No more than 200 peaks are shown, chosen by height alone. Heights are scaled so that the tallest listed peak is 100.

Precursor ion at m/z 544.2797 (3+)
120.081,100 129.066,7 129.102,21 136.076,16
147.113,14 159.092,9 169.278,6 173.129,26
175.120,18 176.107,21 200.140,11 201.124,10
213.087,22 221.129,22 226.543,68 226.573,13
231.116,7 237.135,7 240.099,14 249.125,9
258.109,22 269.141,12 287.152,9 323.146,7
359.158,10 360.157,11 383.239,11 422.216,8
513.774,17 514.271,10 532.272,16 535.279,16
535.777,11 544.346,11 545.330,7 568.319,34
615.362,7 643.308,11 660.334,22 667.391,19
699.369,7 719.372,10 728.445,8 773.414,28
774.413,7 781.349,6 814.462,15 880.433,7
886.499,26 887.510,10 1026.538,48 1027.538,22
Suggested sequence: FTEQVPDFVGQHVK
Match confidence: confident, 99%
Modified residues: none; Chemical formula: C75H111N19O22; Calculated monoisotopic mass: 1629.8151 Da; Error: +1.3 ppm; Explained intensity: 43%; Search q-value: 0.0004; Protein match: Isoleucine--tRNA ligase, cytoplasmic (FOMPIDRAFT_38640, S8DYD4); Residues: 363-376
Fragment assignments:
120.08  immonium F
129.10  y1-H2O
147.11  y1
221.13  a2
231.12  b2-H2O
249.13  b2
323.15  int GQH
359.16  int TEQ
360.16  b3-H2O
383.24  y3
422.22  int VGQH
513.77  y9++
514.27  y9++ 13C
568.32  y5
667.39  y6
814.46  y7
1026.54  y9
1027.54  y9 13C

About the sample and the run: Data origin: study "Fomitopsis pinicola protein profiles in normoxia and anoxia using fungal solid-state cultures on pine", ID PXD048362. Species of origin: Fomitopsis pinicola. Proteolytic enzyme: trypsin. Acquired on Orbitrap Exploris 480.